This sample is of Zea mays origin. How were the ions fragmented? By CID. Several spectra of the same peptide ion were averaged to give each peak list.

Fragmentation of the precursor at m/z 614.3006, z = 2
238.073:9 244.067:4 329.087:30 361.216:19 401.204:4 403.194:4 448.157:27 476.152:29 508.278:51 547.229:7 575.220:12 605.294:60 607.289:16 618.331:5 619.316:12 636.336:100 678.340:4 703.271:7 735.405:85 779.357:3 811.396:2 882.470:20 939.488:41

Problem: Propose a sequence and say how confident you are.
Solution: QC(cam)GFVQFVSR
ID confidence: confident

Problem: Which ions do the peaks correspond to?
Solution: 361.216 -> y3, 508.278 -> y4, 636.336 -> y5, 735.405 -> y6, 882.470 -> y7, 939.488 -> y8, 618.331 -> y5-H2O, 619.316 -> y5-NH3, 329.087 -> b3-NH3, 476.152 -> b4-NH3, 575.220 -> b5-NH3, 703.271 -> b6-NH3, 605.294 -> precursor-H2O++